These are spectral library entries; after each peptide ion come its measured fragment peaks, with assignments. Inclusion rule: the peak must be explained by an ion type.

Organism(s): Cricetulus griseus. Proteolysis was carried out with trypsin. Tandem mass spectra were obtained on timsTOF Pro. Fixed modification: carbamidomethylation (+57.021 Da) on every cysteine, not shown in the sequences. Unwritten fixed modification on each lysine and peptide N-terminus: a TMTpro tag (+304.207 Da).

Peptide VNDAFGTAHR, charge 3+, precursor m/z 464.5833
110.072 885 H immonium
120.082 999 F immonium
175.119 79 y1
181.109 28 internal AH-CO
209.105 24 internal AH
295.152 103 y2-NH3
305.213 46 intact tag
312.179 19 y2
366.190 33 y3-NH3
376.286 38 a1
383.215 53 y3
404.281 111 b1
467.240 12 y4-NH3
484.261 21 y4
490.330 19 a2
518.324 120 b2
523.272 12 y5-H2O
524.258 28 y5-NH3
541.284 141 y5
616.324 23 b3-NH3
633.351 261 b3
676.391 14 a4
688.347 55 y6
696.370 28 p++
704.396 20 b4
759.388 11 y7
Match probability: 99%